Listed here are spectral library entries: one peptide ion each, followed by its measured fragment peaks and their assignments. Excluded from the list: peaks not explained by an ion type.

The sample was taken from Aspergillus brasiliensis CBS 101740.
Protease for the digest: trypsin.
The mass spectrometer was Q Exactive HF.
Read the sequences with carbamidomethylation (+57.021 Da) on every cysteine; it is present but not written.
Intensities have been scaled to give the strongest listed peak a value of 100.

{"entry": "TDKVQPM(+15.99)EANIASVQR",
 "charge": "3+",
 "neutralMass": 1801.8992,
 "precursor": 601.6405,
 "mass_to_charge": [175.118, 189.087, 200.140, 217.081, 228.133, 245.094, 286.151, 303.176, 335.181, 345.175, 374.137, 402.245, 426.232, 444.243, 445.173, 473.220, 489.277, 554.291, 555.279, 559.219, 560.314, 572.302, 616.309, 672.301, 673.401, 770.418, 787.439, 816.388, 945.430, 970.490, 987.518, 1130.503],
 "rel_int": [19, 5, 5, 7, 8, 16, 11, 6, 6, 5, 15, 10, 9, 11, 11, 6, 50, 9, 6, 12, 100, 30, 14, 7, 23, 7, 42, 5, 5, 5, 13, 7],
 "label": ["y1", "a2", "internal-VQ-CO", "b2", "internal-VQ", "internal-PM(+15.99)", "y2-NH3", "y2", "b6++", "b3", "internal-PM(+15.99)E", "y3", "b4-H2O", "b4", "internal-PM(+15.99)EA", "b8++", "y4", "b5-H2O", "b5-NH3", "internal-PM(+15.99)EAN", "y5", "b5", "y11++", "internal-PM(+15.99)EANI", "y6", "y7-NH3", "y7", "b7", "b8", "y9-NH3", "y9", "b10"]}
Posterior probability: 99%

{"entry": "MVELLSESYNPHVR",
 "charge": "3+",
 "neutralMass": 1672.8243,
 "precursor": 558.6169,
 "mass_to_charge": [136.076, 175.119, 203.121, 231.115, 274.186, 360.156, 508.299, 622.344, 785.407, 872.433, 1001.470, 1088.510],
 "rel_int": [50, 66, 100, 29, 21, 17, 66, 19, 30, 39, 17, 43],
 "label": ["immonium Y", "y1", "a2", "b2", "y2", "b3", "y4", "y5", "y6", "y7", "y8", "y9"]}
Posterior probability: 99%

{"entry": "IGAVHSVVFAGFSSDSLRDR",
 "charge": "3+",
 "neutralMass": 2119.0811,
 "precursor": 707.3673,
 "mass_to_charge": [171.112, 175.119, 225.097, 242.149, 323.684, 365.191, 450.281, 478.272, 565.307, 570.268, 628.345, 646.362, 669.670, 670.007, 679.319, 728.861, 763.438, 778.394, 812.896, 821.912, 881.426, 890.442, 918.422, 975.484, 1003.997, 1122.511, 1340.629],
 "rel_int": [22, 26, 9, 37, 22, 7, 12, 9, 6, 7, 7, 14, 12, 23, 18, 23, 5, 40, 5, 100, 12, 61, 9, 6, 7, 5, 6],
 "label": ["b2", "y1", "internal-HS", "b3", "y5++", "internal-GAVH", "a5", "b5", "b6", "y10++", "y5-H2O", "y5", "y19+++", "y19+++ 13C", "y12++", "y13++", "b8", "y14++", "y15-H2O++", "y15++", "y16-H2O++", "y16++", "y8-NH3", "y18++", "y19++", "y10-NH3", "y12-NH3"]}
Posterior probability: 99%